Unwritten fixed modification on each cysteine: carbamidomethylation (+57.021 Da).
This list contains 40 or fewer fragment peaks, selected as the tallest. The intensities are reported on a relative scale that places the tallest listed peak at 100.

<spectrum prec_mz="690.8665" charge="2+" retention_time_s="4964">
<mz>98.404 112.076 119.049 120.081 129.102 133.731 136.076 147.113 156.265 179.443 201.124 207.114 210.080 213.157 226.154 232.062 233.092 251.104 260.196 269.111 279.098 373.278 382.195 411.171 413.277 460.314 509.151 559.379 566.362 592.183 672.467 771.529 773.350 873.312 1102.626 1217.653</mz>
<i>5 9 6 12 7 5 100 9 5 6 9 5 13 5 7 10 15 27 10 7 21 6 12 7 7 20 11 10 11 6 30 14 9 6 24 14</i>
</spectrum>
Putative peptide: YDDDTVLVSLLK
Estimated probability: 99%
Molecular formula: C62H101N13O22
Mass error: +0.0 ppm
Bond coverage: 10 of 11
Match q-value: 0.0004
Source protein: Ubiquitin-like modifier-activating enzyme ATG7 (Atg7, Q9D906)
Location: 199-210
Taxon: Mus musculus
Measured neutral mass: 1379.718 Da
Residues the ladder does not order: none
Identified fragments:
129.10  y_1-H2O
136.08  imm. Y
147.11  y_1
201.12  internal TV
213.16  internal VL
251.10  a_2
260.20  y_2
279.10  b_2
373.28  y_3
413.28  internal TVLV
460.31  y_4
509.15  b_4
559.38  y_5
592.18  b_5-H2O
672.47  y_6
771.53  y_7
1102.63  y_10
1217.65  y_11

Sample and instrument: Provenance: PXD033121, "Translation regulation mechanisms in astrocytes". The biological source of the sample is Mus musculus. Proteolysis: trypsin. These are HCD spectra acquired on Q Exactive HF.